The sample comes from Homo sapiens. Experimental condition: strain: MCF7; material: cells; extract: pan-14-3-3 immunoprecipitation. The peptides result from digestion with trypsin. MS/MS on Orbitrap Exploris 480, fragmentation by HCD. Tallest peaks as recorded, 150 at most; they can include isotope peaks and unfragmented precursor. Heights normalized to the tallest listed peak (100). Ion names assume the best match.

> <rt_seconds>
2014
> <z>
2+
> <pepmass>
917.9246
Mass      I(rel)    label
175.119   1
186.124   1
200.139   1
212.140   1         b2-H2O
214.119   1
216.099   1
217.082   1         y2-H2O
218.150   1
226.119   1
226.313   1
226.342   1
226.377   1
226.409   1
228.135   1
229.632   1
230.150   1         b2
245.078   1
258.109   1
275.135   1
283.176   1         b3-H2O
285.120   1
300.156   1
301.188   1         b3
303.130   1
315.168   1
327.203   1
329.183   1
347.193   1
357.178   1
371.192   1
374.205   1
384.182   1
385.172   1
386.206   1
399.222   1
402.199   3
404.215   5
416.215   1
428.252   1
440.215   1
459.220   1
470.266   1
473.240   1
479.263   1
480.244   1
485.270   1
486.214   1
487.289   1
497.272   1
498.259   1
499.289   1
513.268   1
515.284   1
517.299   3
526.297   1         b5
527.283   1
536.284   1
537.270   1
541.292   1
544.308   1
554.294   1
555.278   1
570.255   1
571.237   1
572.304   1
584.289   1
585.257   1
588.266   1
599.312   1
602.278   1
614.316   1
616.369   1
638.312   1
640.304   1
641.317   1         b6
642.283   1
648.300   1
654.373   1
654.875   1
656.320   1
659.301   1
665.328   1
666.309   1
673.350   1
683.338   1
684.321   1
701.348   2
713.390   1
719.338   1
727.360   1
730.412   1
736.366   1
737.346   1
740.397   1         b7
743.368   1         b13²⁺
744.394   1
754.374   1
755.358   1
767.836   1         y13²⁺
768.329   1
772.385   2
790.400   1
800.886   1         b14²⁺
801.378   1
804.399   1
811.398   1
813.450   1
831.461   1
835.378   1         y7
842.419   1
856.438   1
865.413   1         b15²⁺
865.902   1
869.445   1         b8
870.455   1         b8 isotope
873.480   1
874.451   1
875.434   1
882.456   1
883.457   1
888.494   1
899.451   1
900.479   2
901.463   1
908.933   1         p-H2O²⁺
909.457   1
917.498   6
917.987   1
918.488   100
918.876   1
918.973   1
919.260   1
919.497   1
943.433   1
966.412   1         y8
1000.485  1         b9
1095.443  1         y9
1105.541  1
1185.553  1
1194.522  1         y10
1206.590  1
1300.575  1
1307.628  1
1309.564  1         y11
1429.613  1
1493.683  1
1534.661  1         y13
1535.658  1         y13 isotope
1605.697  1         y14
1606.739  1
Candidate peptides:
#1 TKAPQDVEMKDLEDES (prob. 90%)
PTMs: none | Elemental formula: C75H123N19O32S | Calculated monoisotopic mass: 1833.8302 Da | Precursor mass error: +2.4 ppm | Intensity explained: 3% | Bonds covered: 10 of 15 | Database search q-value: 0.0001 | Protein match: Uncharacterized protein C11orf98 (C11orf98, E9PRG8) | Organism: Homo sapiens | Measured neutral mass: 1833.835 Da | Residues the ladder does not order: T1-K2, P4-Q5, K10-E13